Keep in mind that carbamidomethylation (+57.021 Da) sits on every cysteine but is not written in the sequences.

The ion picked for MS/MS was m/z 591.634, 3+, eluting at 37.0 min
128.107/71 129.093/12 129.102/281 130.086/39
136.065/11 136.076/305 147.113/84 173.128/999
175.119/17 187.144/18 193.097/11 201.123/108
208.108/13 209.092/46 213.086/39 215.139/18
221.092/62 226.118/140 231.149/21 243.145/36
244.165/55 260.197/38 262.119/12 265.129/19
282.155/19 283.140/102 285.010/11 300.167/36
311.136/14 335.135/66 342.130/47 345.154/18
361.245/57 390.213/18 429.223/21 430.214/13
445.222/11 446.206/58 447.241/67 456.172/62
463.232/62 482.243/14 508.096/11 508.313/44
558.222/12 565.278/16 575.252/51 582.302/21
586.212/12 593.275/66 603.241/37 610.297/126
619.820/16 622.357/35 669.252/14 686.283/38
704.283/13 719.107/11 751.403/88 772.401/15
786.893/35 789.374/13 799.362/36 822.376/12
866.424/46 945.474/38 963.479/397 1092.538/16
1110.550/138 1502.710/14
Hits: {"SIYGNKFPDENFTLK": "confident"}
Elemental formula: C82H121N19O25
Monoisotopic mass: 1771.8781 Da
Explained intensity: 73%
Backbone bonds with an ion: 11 of 14
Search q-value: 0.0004
Order not fixed by the main ion series: S1-I2, Y3-N5
Annotation: 173.128 = a(2), 963.479 = y(8), 136.076 = imm Y, 129.102 = y(1)-H2O, 1110.550 = y(9), 201.123 = b(2), 751.403 = y(6), 147.113 = y(1), 335.135 = int YGN, 463.232 = int YGNK, 456.172 = int PDEN, 221.092 = int YG, 361.245 = y(3), 342.130 = int PDE, 866.424 = y(7), 508.313 = y(4), 130.086 = y(1)-NH3, 213.086 = int PD, 945.474 = y(8)-H2O, 260.197 = y(2), 603.241 = int PDENF, 300.167 = int GNK, 243.145 = int NK, 786.893 = y(13)++, 622.357 = y(5), 390.213 = int NKF, 215.139 = int TL, 187.144 = int TL-CO, 1092.538 = y(9)-H2O, 619.820 = y(10)++, 482.243 = y(8)++, 262.119 = int NF, 193.097 = int YG-CO

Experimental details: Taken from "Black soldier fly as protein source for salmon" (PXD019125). The sample was taken from Salmo salar. The study tested how diets with graded levels of black soldier fly larvae meal or paste, replacing part of the protein of a fishmeal and plant protein control diet, affect gut health, immune response and the skin mucus proteome of pre-smolt Atlantic salmon. Seven diets (two controls, three larvae meal levels, two larvae paste levels) were fed to triplicate tanks for seven weeks, and skin mucus from three fish per diet was analysed by label-free proteomics. Skin mucus soluble protein (20 µg in PBS, pH 8 with ammonium bicarbonate) digested with trypsin overnight; nanoLC (Ultimate 3000) coupled to Q Exactive LC-MS/MS; MaxQuant label-free (MaxLFQ) quantification against salmon proteome. Sample conditions: material: skin mucus; time: 7 weeks of feeding. The proteins had been digested by trypsin. The measurements used Q Exactive as the mass spectrometer and HCD for fragmentation.